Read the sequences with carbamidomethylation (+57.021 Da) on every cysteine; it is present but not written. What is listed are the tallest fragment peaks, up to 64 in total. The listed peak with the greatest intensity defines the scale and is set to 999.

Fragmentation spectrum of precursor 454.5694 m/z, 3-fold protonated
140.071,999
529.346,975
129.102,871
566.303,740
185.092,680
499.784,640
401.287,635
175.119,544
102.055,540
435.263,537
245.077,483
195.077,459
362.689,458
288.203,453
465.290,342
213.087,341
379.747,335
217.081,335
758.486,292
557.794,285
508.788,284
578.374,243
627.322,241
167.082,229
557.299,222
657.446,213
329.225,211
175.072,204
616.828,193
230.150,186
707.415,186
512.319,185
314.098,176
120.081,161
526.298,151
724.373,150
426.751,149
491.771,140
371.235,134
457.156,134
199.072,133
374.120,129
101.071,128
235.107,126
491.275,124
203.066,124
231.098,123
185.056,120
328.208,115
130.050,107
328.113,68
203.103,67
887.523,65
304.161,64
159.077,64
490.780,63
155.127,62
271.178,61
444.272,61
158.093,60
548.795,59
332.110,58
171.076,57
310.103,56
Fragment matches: [(101.071, "Imm-Q"), (102.055, "a(1)"), (158.093, "y(1)-NH3"), (175.119, "y(1)"), (199.072, "int TD-H2O"), (203.103, "a(2)"), (213.087, "b(2)-H2O"), (217.081, "int TD"), (230.150, "int TK"), (231.098, "b(2)"), (245.077, "int DE"), (271.178, "y(2)-NH3"), (288.203, "y(2)"), (328.113, "b(3)-H2O"), (329.225, "y(5) 2+"), (371.235, "y(6)-NH3 2+"), (374.120, "int DEE"), (379.747, "y(6) 2+"), (401.287, "y(3)"), (435.263, "y(7)-H2O 2+"), (444.272, "y(7) 2+"), (457.156, "b(4)-H2O"), (499.784, "y(8)-H2O 2+"), (508.788, "y(8) 2+"), (512.319, "y(4)-NH3"), (529.346, "y(4)"), (557.299, "y(9)-H2O 2+"), (557.794, "y(9)-NH3 2+"), (566.303, "y(9) 2+"), (616.828, "y(10) 2+"), (657.446, "y(5)"), (758.486, "y(6)"), (887.523, "y(7)")]
Interpretation: ETDEETKQILR
Conf.: 0.99
Also possible: none close
Formula: C56H96N16O23 | Matched intensity: 58% | Organism: Homo sapiens | Neutral mass: 1360.686 Da | Order taken from the database: none

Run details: The sample was prepared from Homo sapiens. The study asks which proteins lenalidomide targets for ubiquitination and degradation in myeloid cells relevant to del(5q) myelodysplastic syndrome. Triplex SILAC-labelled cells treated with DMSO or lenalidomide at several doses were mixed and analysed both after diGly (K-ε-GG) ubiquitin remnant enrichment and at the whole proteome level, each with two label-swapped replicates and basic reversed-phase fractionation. Sample conditions: extract: whole proteome; method: triplex SILAC (light/medium/heavy), basic reversed-phase fractionation, Q Exactive; silac mix: light DMSO, medium lenalidomide 1 uM, heavy lenalidomide 10 uM; fraction: 06. The enzyme used for digestion was trypsin. Precursor fragmentation: HCD.